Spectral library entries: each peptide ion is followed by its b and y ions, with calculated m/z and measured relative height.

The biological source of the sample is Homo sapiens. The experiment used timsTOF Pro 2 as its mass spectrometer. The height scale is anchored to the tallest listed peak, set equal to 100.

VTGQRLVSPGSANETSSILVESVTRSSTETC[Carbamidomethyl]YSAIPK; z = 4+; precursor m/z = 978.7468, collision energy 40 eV
498.285 [69%] [b10^2], 542.305 [55%] [b5], 577.320 [100%] [b12^2]
634.341 [42%] [b13^2], 655.389 [26%] [b6], 678.382 [51%] [y6]
698.863 [57%] [b14^2], 749.386 [54%] [b15^2], 754.457 [39%] [b7]
792.902 [54%] [b16^2], 800.885 [74%] [y14^2], 836.418 [76%] [b17^2]
838.413 [73%] [y7], 841.489 [61%] [b8], 893.936 [66%] [y16^2]
939.460 [32%] [y8], 949.503 [38%] [b19^2], 958.457 [58%] [y17^2]
1007.991 [57%] [y18^2], 1063.558 [30%] [b21^2], 1064.533 [69%] [y19^2]
1082.595 [32%] [b11], 1121.075 [49%] [y20^2], 1164.591 [49%] [y21^2]
1169.551 [42%] [y10], 1208.107 [61%] [y22^2], 1258.631 [54%] [y23^2]
1267.675 [33%] [b13], 1323.152 [45%] [y24^2], 1372.215 [35%] [b27^2]
1396.718 [15%] [b14], 1415.692 [29%] [y26^2], 1536.245 [63%] [y29^2]

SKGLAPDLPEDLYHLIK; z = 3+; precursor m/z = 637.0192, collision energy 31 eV
216.134 [4%] [b2], 255.674 [6%] [y4^2], 260.197 [15%] [y2]
335.182 [26%] [b7^2], 337.205 [22%] [y5^2], 373.281 [14%] [y3]
386.240 [8%] [b4], 391.724 [28%] [b8^2], 457.277 [19%] [b5]
510.340 [8%] [y4], 554.330 [7%] [b6], 564.308 [100%] [y9^2]
620.850 [13%] [y10^2], 669.357 [40%] [b7], 673.403 [25%] [y5]
678.364 [19%] [y11^2], 726.890 [47%] [y12^2], 762.409 [20%] [y13^2]
768.888 [16%] [b14^2], 782.441 [15%] [b8], 786.487 [15%] [y6]
818.951 [17%] [y14^2], 847.462 [20%] [y15^2], 901.514 [28%] [y7]
1008.536 [17%] [b10], 1030.557 [14%] [y8], 1123.563 [12%] [b11]
1127.609 [12%] [y9], 1236.647 [9%] [b12], 1355.721 [5%] [y11]
1452.773 [20%] [y12]

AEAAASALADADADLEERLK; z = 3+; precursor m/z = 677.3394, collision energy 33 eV
272.124 [31%] [b3], 343.161 [23%] [b4], 414.198 [31%] [b5]
416.298 [42%] [y3], 545.341 [15%] [y4], 572.267 [25%] [b7]
580.301 [27%] [y10^2], 637.815 [28%] [y11^2], 673.333 [36%] [y12^2]
674.383 [3%] [y5], 685.352 [32%] [b8], 729.875 [29%] [y13^2]
765.394 [100%] [y14^2], 787.467 [16%] [y6], 808.910 [67%] [y15^2]
844.429 [44%] [y16^2], 879.947 [71%] [y17^2], 902.494 [25%] [y7]
915.466 [60%] [y18^2], 942.453 [15%] [b11], 973.531 [27%] [y8]
979.987 [42%] [y19^2], 1088.558 [7%] [y9], 1159.595 [8%] [y10]
1274.622 [18%] [y11], 1345.659 [16%] [y12], 1458.743 [18%] [y13]
1616.813 [14%] [y15]

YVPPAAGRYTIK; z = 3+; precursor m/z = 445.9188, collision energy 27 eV
404.737 [100%] [y7^2], 440.256 [51%] [y8^2], 488.782 [95%] [y9^2]
537.309 [78%] [y10^2], 656.340 [36%] [b7], 737.430 [41%] [y6]
808.468 [29%] [y7], 812.441 [23%] [b8], 879.505 [47%] [y8]
976.557 [78%] [y9]

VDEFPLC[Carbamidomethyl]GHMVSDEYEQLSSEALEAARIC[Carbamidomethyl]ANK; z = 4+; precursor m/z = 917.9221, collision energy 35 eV
215.103 [17%] [b2], 344.145 [100%] [b3], 452.245 [6%] [y8^2]
491.214 [70%] [b4], 492.223 [22%] [y4], 528.234 [16%] [b9^2]
573.308 [16%] [y10^2], 588.266 [13%] [b5], 593.755 [18%] [b10^2]
605.308 [11%] [y5], 608.827 [8%] [y11^2], 643.289 [22%] [b11^2]
673.348 [17%] [y12^2], 686.805 [6%] [b12^2], 701.350 [14%] [b6]
716.864 [15%] [y13^2], 744.318 [13%] [b13^2], 760.380 [48%] [y14^2]
761.409 [21%] [y6], 808.840 [16%] [b14^2], 816.922 [37%] [y15^2]
832.446 [10%] [y7], 861.381 [6%] [b7], 880.952 [32%] [y16^2]
890.371 [36%] [b15^2], 903.483 [13%] [y8], 918.403 [9%] [b8]
945.473 [31%] [y17^2], 954.893 [13%] [b16^2], 1018.922 [28%] [b17^2]
1027.005 [26%] [y18^2], 1032.526 [11%] [y9], 1055.462 [19%] [b9]
1075.464 [14%] [b18^2], 1091.526 [11%] [y19^2], 1118.980 [13%] [b19^2]
1145.609 [14%] [y10], 1149.039 [8%] [y20^2], 1186.502 [14%] [b10]
1192.555 [39%] [y21^2], 1242.090 [15%] [y22^2], 1285.570 [17%] [b11]
1319.078 [21%] [b23^2], 1372.602 [3%] [b12], 1432.721 [9%] [y13]

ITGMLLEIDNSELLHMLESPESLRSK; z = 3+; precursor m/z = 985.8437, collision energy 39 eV
403.201 [32%] [b4], 408.732 [15%] [y7^2], 516.285 [34%] [b5]
573.312 [47%] [y10^2], 629.369 [31%] [b6], 638.832 [49%] [y11^2]
707.361 [41%] [y12^2], 758.412 [49%] [b7], 816.457 [25%] [y7]
840.437 [29%] [b15^2], 871.496 [35%] [b8], 903.489 [17%] [y8]
905.958 [33%] [b16^2], 985.504 [14%] [y17^2], 986.523 [100%] [b9]
1027.021 [32%] [b18^2], 1043.018 [24%] [y18^2], 1070.537 [39%] [b19^2]
1099.560 [20%] [y19^2], 1100.566 [33%] [b10], 1145.616 [12%] [y10]
1164.081 [26%] [y20^2], 1220.623 [31%] [y21^2], 1277.165 [17%] [y22^2]
1371.196 [29%] [y24^2], 1542.808 [8%] [b14]

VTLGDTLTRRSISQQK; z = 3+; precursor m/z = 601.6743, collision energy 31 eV
403.230 [13%] [y3], 486.256 [19%] [b5], 490.262 [10%] [y4]
603.346 [32%] [y5], 608.860 [12%] [y10^2], 659.383 [30%] [y11^2]
690.378 [10%] [y6], 700.896 [10%] [b13^2], 716.897 [9%] [y12^2]
745.408 [63%] [y13^2], 764.926 [42%] [b14^2], 801.950 [100%] [y14^2]
828.955 [24%] [b15^2], 852.474 [87%] [y15^2]

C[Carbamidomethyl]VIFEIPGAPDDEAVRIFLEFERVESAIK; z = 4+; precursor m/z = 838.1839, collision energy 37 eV
373.190 [100%] [b3], 649.301 [49%] [b5], 734.396 [35%] [y12^2]
762.385 [30%] [b6], 885.430 [33%] [b16^2], 916.460 [36%] [b8]
1182.116 [39%] [y20^2], 1294.671 [14%] [y23^2]

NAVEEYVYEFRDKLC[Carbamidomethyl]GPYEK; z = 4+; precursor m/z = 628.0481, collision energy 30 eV
285.156 [100%] [b3], 439.219 [42%] [y3], 543.241 [27%] [b5]
593.293 [32%] [y5], 633.319 [52%] [y10^2], 700.828 [51%] [b11^2]
706.304 [23%] [b6], 706.853 [55%] [y11^2], 753.324 [4%] [y6]
852.906 [47%] [y13^2], 902.440 [13%] [y14^2], 983.972 [48%] [y15^2]
994.503 [28%] [y8], 1048.493 [56%] [y16^2], 1113.015 [58%] [y17^2]

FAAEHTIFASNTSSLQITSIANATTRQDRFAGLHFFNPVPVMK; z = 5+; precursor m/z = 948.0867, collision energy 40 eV
392.723 [100%] [y7^2], 419.193 [65%] [b4], 474.274 [75%] [y4]
556.251 [71%] [b5], 595.285 [74%] [b11^2], 645.809 [84%] [b12^2]
657.299 [80%] [b6], 670.396 [77%] [y6], 770.383 [72%] [b7]
784.439 [35%] [y7], 789.383 [41%] [b15^2], 909.955 [39%] [b17^2]
917.452 [49%] [b8], 931.507 [62%] [y8], 937.990 [68%] [y16^2]
988.489 [17%] [b9], 1075.521 [42%] [b10], 1078.575 [70%] [y9]
1189.564 [66%] [b11], 1640.821 [46%] [b30^2]

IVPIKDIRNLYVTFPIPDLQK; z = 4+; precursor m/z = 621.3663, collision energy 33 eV
213.160 [16%] [b2], 275.171 [17%] [y2], 300.671 [21%] [y5^2]
388.255 [9%] [y3], 405.740 [23%] [y7^2], 503.282 [27%] [y4]
581.869 [18%] [b10^2], 600.335 [100%] [y5], 663.401 [23%] [b11^2]
666.419 [13%] [b6], 712.935 [21%] [b12^2], 713.419 [13%] [y6]
717.406 [38%] [y12^2], 763.459 [24%] [b13^2], 810.472 [55%] [y7]
836.993 [22%] [b14^2], 957.540 [10%] [y8], 966.533 [7%] [y16^2]
990.588 [8%] [b17^2], 1058.588 [12%] [y9], 1104.643 [13%] [b19^2]
1162.731 [12%] [b10], 1424.862 [5%] [b12], 1525.910 [2%] [b13]

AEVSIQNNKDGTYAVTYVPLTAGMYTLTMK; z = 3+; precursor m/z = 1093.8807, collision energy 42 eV
663.843 [75%] [y12^2], 742.373 [74%] [b7], 746.357 [68%] [b14^2]
756.396 [57%] [y6], 795.892 [68%] [b15^2], 846.415 [63%] [b16^2]
927.947 [22%] [b17^2], 944.458 [39%] [y8], 977.481 [100%] [b18^2]
1015.495 [43%] [y9], 1116.543 [76%] [y10], 1197.103 [76%] [b23^2]
1326.656 [7%] [y24^2], 1326.680 [60%] [y12], 1590.776 [7%] [b15]

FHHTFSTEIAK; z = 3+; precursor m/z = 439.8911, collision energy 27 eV
218.150 [66%] [y2], 262.124 [85%] [b4^2], 285.135 [89%] [b2]
331.234 [52%] [y3], 335.658 [82%] [b5^2], 379.174 [100%] [b6^2]
422.194 [32%] [b3], 460.277 [50%] [y4], 517.269 [58%] [y9^2]
523.241 [46%] [b4], 561.324 [47%] [y5], 585.799 [36%] [y10^2]
648.356 [93%] [y6], 670.310 [40%] [b5], 795.425 [93%] [y7]
858.389 [30%] [b7], 896.472 [41%] [y8], 987.432 [33%] [b8]
1033.531 [54%] [y9]